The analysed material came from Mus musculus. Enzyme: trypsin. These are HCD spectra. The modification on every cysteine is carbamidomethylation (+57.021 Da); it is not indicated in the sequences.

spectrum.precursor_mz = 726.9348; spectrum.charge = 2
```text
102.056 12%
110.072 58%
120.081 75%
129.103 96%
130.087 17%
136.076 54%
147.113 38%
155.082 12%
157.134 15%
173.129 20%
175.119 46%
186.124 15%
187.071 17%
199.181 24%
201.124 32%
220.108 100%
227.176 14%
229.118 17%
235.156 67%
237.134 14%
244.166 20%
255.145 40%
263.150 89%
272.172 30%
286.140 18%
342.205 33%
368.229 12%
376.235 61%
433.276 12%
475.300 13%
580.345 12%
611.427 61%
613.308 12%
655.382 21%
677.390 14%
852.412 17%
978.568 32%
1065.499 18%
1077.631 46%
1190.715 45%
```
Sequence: [Delta:H(2)C(2)]-VHLVGIDIFTGKK (fairly confident)
Calculated mass: 1451.8500 Da
Precursor error: +3.4 ppm
Intensity explained: 59%
Neutral mass: 1451.855 Da
Residues whose order the peaks leave open: V1-H2, G5-I8, T10-K12
Peaks accounted for: 110.072 imm. H, 120.081 imm. F, 129.103 y1-H2O, 130.087 y1-NH3, 147.113 y1, 186.124 internal-GK, 201.124 internal-ID-CO, 229.118 internal-ID, 235.156 a2, 263.150 b2, 286.140 internal-GID, 342.205 internal-IDI, 376.235 b3, 433.276 y4, 475.300 b4, 580.345 y5, 655.382 y12-H2O++, 978.568 y9, 1077.631 y10, 1190.715 y11